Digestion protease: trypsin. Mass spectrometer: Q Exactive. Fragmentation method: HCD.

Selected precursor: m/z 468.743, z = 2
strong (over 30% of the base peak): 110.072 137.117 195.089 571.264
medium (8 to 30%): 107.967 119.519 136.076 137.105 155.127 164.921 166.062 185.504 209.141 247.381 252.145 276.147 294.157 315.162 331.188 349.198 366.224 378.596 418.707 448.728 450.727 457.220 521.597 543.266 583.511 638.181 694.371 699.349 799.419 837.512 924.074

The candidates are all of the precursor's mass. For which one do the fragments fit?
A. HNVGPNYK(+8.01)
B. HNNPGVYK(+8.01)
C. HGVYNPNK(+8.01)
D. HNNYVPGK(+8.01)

It is C, HGVYNPNK(+8.01).

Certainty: very high
Peak identities: 110.072 immonium H | 136.076 immonium Y | 137.117 y1-H2O | 155.127 y1 | 195.089 b2 | 252.145 y2-NH3 | 276.147 b3-H2O | 294.157 b3 | 349.198 y3-NH3 | 366.224 y3 | 457.220 b4 | 543.266 a5 | 571.264 b5 | 799.419 y7